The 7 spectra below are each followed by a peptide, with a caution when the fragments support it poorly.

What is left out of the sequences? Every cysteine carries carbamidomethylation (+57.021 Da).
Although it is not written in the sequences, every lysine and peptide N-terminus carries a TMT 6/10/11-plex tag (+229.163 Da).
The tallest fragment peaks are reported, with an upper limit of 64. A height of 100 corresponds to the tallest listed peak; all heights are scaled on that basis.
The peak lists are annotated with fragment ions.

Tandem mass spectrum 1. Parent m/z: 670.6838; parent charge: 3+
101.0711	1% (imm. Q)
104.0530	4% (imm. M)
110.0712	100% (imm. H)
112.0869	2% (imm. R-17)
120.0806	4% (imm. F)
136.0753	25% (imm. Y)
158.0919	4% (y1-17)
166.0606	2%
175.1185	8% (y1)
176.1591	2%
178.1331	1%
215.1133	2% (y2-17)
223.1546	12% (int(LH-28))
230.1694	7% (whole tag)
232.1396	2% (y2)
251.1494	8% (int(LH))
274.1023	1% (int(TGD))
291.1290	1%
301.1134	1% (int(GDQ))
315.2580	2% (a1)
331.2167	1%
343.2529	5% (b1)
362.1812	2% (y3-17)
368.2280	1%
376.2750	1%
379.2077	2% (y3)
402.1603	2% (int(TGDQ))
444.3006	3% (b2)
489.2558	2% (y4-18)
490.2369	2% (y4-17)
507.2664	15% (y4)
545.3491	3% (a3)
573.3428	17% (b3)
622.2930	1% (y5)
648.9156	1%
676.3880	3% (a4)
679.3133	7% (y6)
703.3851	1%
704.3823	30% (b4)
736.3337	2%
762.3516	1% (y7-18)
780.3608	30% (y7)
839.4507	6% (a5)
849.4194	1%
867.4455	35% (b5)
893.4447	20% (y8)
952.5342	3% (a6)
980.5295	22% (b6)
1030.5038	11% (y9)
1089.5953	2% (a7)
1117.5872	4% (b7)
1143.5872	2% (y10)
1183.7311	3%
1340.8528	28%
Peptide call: ITEMYLHITGDQFGR
Probability correct: 99%
Other contenders: n/a
Modified residues: only the fixed ones
Chemical formula: C87[13C]4H141N22[15N]O26S
Precursor mass error: +2.6 ppm
Cleavages seen: 14 of 14
Order not shown by the fragments: none

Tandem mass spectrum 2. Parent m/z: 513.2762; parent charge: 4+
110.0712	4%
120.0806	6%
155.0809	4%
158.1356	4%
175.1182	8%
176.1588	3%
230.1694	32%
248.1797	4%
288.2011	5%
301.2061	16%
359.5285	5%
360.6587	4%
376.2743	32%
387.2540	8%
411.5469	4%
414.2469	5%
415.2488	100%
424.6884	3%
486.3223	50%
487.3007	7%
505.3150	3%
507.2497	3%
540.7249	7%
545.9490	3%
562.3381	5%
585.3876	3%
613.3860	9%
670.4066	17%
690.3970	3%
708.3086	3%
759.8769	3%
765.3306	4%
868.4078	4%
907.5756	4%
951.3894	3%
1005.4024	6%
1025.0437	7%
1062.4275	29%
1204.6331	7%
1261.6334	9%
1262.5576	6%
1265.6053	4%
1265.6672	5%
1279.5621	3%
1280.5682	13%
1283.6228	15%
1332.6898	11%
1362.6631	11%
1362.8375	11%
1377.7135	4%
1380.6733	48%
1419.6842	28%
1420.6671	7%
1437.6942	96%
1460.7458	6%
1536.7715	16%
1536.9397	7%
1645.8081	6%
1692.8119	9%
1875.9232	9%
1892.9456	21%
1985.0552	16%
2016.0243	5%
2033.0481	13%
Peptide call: no confident match

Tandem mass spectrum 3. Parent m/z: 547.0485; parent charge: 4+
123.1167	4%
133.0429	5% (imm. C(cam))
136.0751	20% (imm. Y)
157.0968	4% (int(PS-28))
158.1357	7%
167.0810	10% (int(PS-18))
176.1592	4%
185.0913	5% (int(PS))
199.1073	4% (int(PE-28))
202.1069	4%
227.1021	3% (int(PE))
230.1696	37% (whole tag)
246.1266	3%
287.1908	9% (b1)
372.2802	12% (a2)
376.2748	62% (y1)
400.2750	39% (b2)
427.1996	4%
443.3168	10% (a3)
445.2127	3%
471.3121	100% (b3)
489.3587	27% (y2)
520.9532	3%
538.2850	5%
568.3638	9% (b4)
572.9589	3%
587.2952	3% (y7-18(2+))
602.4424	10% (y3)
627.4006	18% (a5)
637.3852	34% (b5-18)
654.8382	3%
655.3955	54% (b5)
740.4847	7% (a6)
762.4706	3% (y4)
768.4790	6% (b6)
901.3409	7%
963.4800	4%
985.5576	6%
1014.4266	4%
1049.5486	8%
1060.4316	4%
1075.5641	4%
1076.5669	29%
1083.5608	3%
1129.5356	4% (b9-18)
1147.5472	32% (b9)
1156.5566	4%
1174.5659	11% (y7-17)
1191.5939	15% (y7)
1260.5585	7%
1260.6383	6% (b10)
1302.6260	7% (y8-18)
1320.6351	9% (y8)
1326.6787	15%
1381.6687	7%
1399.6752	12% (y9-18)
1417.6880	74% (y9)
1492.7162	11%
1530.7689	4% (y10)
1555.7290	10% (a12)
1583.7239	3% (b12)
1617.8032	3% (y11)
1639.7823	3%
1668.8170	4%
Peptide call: GLAPSLPEDLYCLIK and a calcium ion in place of two protons (+37.947 Da), position not fixed by the fragments
Probability correct: 90%
Other contenders: n/a

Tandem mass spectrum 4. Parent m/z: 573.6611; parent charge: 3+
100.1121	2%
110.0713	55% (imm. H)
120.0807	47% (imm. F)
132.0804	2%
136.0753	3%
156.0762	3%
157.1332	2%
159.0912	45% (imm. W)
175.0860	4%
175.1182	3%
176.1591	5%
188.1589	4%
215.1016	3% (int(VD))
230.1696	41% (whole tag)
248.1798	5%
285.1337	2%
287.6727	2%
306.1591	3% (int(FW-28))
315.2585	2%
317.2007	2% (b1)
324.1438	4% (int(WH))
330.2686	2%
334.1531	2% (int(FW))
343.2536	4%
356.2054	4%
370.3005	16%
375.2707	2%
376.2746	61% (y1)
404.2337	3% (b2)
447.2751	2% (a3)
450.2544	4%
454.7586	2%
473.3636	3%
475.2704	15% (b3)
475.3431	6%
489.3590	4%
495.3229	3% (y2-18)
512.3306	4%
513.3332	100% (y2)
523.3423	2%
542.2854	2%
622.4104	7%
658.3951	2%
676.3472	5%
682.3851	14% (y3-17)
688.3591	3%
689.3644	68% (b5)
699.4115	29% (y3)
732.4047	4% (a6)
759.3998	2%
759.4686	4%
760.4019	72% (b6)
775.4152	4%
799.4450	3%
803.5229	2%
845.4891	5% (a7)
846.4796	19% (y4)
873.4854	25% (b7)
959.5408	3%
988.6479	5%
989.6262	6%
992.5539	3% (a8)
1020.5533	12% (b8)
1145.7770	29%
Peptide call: SSAVDAIFWHK
Probability correct: 99%
Other contenders: n/a
Modified residues: only the fixed ones
Chemical formula: C75[13C]8H125N17[15N]2O20
Precursor mass error: +3.3 ppm
Cleavages seen: 9 of 10
Order not shown by the fragments: V4-D5

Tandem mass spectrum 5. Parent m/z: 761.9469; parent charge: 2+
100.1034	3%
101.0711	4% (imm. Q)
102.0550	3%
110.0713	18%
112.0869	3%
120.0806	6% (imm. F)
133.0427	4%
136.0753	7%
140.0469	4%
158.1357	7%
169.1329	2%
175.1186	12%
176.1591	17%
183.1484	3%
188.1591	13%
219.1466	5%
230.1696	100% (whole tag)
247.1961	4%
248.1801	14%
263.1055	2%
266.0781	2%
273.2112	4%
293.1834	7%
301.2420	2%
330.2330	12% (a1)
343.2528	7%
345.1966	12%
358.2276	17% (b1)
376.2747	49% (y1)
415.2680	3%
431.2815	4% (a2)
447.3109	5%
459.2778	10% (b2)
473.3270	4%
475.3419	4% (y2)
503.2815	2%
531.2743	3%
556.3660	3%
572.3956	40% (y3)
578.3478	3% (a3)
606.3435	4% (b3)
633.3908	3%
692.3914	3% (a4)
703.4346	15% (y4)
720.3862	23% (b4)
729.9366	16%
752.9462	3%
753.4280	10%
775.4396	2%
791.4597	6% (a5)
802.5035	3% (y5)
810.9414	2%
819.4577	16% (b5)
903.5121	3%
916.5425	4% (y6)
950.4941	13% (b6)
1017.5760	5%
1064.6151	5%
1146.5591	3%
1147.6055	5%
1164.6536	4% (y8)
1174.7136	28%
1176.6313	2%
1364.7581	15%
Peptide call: QTFNVMPVK picked at isotope +1
Probability correct: 99%
Other contenders: n/a
Modified residues: only the fixed ones
Chemical formula: C64[13C]8H118N14[15N]2O17S
Cleavages seen: 8 of 8
Order not shown by the fragments: none

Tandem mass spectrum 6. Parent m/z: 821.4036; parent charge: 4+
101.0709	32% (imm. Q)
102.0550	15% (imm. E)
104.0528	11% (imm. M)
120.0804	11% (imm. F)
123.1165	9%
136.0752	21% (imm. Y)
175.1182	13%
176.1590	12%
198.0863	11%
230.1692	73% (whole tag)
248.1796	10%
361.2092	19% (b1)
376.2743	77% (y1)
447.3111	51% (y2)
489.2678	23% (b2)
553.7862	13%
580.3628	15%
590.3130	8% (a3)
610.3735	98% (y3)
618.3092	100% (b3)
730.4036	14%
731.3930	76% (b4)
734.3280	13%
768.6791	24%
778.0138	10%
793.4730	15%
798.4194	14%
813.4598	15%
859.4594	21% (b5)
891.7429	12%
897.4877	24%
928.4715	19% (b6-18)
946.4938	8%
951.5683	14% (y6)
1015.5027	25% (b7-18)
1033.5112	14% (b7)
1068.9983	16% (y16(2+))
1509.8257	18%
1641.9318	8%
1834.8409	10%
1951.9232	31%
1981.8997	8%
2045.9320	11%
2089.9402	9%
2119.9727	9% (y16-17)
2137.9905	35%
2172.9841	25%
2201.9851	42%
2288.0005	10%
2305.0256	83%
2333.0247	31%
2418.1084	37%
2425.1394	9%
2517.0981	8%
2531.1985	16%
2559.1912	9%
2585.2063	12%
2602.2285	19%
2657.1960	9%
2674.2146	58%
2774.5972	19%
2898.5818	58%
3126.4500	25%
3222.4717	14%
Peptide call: MQELQSSIGEVQFAPCQMLLDYAK and a calcium ion in place of two protons (+37.947 Da), position not fixed by the fragments
Probability correct: 90%
Other contenders: n/a

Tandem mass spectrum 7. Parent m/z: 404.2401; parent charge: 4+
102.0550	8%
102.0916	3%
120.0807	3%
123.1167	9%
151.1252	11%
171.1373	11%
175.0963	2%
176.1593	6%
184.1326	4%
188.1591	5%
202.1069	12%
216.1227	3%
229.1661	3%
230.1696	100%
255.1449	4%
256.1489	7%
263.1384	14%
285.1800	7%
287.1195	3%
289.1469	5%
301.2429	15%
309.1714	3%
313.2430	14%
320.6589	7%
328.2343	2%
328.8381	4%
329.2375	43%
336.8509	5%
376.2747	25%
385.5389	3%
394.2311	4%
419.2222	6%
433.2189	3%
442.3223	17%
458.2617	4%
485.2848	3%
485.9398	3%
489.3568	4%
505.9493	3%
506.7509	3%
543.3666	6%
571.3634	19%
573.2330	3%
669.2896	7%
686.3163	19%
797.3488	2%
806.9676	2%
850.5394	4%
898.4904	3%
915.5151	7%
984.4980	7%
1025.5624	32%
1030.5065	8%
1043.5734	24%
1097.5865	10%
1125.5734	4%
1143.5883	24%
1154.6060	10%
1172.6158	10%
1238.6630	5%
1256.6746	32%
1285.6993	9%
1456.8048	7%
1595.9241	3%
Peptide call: unknown

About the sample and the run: The biological material was derived from Nematostella vectensis. The digesting enzyme was trypsin. Recorded on Q Exactive.